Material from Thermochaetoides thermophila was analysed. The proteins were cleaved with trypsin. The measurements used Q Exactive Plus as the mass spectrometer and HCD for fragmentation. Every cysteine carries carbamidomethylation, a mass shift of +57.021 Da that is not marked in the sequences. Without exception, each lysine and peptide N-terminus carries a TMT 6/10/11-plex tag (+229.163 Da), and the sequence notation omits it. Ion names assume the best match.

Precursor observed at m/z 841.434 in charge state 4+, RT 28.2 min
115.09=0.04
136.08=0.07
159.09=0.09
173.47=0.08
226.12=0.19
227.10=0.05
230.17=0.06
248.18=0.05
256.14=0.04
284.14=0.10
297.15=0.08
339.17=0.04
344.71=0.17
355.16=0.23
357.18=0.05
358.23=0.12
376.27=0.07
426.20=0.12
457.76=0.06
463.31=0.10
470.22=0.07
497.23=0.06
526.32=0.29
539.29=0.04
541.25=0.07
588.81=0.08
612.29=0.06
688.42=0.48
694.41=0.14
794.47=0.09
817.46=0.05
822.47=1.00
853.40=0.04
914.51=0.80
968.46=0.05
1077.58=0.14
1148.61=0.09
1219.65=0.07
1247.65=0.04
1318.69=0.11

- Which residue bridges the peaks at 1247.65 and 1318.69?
  With a residue mass of 71.04, alanine (A) matches the gap of 71.04.

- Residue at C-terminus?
  K, that is, lysine.

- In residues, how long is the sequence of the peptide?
  The peptide has 27 residues.

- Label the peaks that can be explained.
  376.27 y1+ +K, 463.31 y2+ +S, 688.42 y4+ +PQ, 344.71 y4++, 817.46 y5+ +E, 914.51 y6+ +P, 457.76 y6++, 1077.58 y7+ +Y, 539.29 y7++, 1148.61 y8+ +A, 1219.65 y9+ +A, 358.23 b1+ +Q, 526.32 b3+ +PA, 694.41 b5+ +PA, 822.47 b6+ +Q, 1247.65 b10+, 1318.69 b11+ +A, 794.47 a6+, 226.12 internal QP, 227.10 internal PE, 256.14 internal PW-CO, 284.14 internal PW, 297.15 internal PAQ, 355.16 internal PQE, 357.18 internal PSAT, 426.20 internal PQEA, 470.22 internal PWW, 497.23 internal PQEAA, 541.25 internal PWWA, 612.29 internal PWWAA, 136.08 immonium Y, 159.09 immonium W, 230.17 whole tag

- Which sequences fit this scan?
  {"QPAPAQPQEAAPSATPWWAAYPEPQSK": "99%"}

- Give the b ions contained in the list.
  b1, b3, b5, b6, b10 and b11.

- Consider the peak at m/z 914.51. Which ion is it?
  You are looking at y6+ at m/z 914.51, which corresponds to the last 6 residues (PEPQSK), charge 1+.